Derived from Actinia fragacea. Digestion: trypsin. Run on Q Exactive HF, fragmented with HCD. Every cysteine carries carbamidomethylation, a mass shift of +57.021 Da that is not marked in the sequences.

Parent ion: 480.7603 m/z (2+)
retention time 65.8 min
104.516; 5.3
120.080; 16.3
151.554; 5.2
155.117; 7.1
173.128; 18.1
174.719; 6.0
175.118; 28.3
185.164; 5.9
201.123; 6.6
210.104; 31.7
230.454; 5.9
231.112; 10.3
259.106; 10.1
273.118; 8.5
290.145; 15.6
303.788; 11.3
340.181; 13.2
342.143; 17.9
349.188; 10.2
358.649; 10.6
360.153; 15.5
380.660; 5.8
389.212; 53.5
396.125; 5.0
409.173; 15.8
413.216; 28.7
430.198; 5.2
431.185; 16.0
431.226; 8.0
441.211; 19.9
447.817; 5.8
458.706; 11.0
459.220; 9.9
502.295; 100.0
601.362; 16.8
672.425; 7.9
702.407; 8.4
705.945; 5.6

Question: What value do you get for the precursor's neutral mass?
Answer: That works out to 959.506 Da: (m/z − 1.00728) × 2.

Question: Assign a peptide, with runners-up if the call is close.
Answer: [Gln->pyro-Glu]-QFTVLVDR
Probability: 99%
Also possible: nothing close

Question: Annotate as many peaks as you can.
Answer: 502.295 y4, 389.212 y3, 175.118 y1, 441.211 b4-H2O, 173.128 internal TV-CO, 342.143 b3-H2O, 601.362 y5, 120.080 immonium F, 290.145 y2, 360.153 b3, 231.112 a2, 259.106 b2, 459.220 b4, 273.118 y2-NH3, 702.407 y6, 431.226 a4, 201.123 internal TV